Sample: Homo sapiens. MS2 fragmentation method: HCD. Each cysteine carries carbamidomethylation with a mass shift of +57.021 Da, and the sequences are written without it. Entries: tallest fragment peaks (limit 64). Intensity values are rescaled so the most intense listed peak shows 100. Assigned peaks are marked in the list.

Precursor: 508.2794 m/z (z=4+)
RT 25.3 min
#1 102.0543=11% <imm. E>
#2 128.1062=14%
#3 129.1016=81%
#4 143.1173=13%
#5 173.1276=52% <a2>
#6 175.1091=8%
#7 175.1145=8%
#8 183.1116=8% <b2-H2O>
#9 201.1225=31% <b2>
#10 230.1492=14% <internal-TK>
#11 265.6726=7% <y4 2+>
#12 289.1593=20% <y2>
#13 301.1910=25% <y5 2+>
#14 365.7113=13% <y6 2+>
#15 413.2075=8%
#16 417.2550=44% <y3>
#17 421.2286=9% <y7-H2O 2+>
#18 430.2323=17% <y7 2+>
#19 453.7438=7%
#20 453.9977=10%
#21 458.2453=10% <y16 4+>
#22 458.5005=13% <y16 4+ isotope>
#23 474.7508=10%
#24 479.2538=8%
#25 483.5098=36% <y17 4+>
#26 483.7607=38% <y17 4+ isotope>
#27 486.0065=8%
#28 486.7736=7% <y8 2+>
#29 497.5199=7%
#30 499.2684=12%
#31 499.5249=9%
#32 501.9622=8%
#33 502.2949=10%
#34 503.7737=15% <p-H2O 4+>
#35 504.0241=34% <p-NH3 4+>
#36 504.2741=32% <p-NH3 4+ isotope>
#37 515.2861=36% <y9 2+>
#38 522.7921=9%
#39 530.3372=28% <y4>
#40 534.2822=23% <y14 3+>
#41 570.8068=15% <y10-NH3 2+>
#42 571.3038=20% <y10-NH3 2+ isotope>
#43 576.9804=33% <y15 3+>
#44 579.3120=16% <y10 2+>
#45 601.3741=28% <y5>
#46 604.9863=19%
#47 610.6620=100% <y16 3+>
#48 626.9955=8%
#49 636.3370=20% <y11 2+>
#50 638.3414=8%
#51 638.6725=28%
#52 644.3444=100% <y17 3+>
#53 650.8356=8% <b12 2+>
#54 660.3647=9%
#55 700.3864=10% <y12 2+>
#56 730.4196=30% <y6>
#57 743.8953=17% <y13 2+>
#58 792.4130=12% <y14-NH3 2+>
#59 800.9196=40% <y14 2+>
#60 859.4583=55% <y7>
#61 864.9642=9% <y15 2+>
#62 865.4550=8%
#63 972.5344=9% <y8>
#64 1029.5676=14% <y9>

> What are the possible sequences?
  VTTKNSKNQGIEEALKNR [99%]